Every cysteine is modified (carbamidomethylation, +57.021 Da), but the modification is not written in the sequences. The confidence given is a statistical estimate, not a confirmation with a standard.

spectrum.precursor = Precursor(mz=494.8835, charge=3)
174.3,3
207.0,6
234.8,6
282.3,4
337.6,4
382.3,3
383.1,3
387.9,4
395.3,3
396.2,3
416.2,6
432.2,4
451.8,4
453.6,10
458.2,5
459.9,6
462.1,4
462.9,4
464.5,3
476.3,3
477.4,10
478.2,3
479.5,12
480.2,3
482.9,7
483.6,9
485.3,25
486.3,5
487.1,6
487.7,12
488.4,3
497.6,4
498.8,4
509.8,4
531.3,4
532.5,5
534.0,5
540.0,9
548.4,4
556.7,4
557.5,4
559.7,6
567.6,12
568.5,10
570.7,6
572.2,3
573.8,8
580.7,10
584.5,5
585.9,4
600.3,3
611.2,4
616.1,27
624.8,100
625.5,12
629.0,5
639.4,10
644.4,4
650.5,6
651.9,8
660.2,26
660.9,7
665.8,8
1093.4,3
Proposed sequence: YANCANPSCNRR (99%)
Mods: only the fixed ones; Mass error: +2.3 ppm; Matched intensity: 36%; Bonds covered: 5 of 11; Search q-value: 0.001; From protein: tRNA uridine(34) hydroxylase (trhO, A0A2T5IKI9); Residues: 258-269
Labelled peaks:
| m/z | ion |
|---|---|
| 207.0 | a2 |
| 395.3 | y6(2+) |
| 396.2 | b7(2+) |
| 487.7 | y8(2+) |
| 567.6 | y9(2+) or b10-H2O(2+) |
| 616.1 | y10-H2O(2+) |
| 624.8 | y10(2+) |
| 660.2 | y11(2+) |

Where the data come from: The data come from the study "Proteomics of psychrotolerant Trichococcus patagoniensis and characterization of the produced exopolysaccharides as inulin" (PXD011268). Organism(s): Trichococcus patagoniensis. The sample: strain: DSM 18806T; material: cells; treatment: growth at 30 °C; extract: French press lysate, in-gel tryptic digest; fraction: gel slice b. The digesting enzyme was trypsin. Mass spectrometer: LTQ Orbitrap. Fragmentation method: CID. Expect fragment mass errors of up to 0.5 m/z.